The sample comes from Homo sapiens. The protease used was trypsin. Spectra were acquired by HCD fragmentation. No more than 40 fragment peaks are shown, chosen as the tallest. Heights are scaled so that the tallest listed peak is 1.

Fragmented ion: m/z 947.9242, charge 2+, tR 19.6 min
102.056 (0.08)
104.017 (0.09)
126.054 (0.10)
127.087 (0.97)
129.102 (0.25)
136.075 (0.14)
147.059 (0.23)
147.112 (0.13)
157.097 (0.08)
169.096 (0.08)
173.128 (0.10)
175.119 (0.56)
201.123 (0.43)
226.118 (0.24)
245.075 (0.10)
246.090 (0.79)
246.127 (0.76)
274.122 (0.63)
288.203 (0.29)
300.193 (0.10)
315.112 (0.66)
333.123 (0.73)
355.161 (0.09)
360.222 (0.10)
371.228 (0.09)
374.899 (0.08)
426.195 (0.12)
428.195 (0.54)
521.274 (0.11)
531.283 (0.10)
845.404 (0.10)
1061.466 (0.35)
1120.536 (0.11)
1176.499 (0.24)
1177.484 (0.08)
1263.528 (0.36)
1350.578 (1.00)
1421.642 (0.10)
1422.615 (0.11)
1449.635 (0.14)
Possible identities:
1. [+43.0058]-AMSLVSSDSEGEQNELR (confidence 0.99)
PTMs: carbamylation on the N-terminus; Molecular formula: C74H123N23O33S; Theoretical neutral mass: 1893.8374 Da; Precursor mass error: -1.9 ppm; Intensity explained: 57%; Protein match: Inositol 1,4,5-trisphosphate-gated calcium channel ITPR1 (ITPR1, Q14643); Taxon: Homo sapiens; Measured neutral mass: 1893.834 Da; Order taken from the database: A1-M2, S9-E10, G11-Q13, N14-E15
Ion assignments:
102.056 (0.08) <E immonium>
104.017 (0.09) <?>
126.054 (0.10) <?>
127.087 (0.97) <?>
129.102 (0.25) <?>
136.075 (0.14) <?>
147.059 (0.23) <?>
147.112 (0.13) <?>
157.097 (0.08) <?>
169.096 (0.08) <?>
173.128 (0.10) <internal SL-CO>
175.119 (0.56) <y(1)>
201.123 (0.43) <internal SL>
226.118 (0.24) <?>
245.075 (0.10) <?>
246.090 (0.79) <b(2)>
246.127 (0.76) <?>
274.122 (0.63) <?>
288.203 (0.29) <y(2)>
300.193 (0.10) <?>
315.112 (0.66) <b(3)-H2O>
333.123 (0.73) <b(3)>
355.161 (0.09) <?>
360.222 (0.10) <?>
371.228 (0.09) <?>
374.899 (0.08) <?>
426.195 (0.12) <?>
428.195 (0.54) <b(4)-H2O>
521.274 (0.11) <?>
531.283 (0.10) <y(4)>
845.404 (0.10) <y(7)>
1061.466 (0.35) <y(9)>
1120.536 (0.11) <?>
1176.499 (0.24) <y(10)>
1177.484 (0.08) <?>
1263.528 (0.36) <y(11)>
1350.578 (1.00) <y(12)>
1421.642 (0.10) <?>
1422.615 (0.11) <?>
1449.635 (0.14) <y(13)>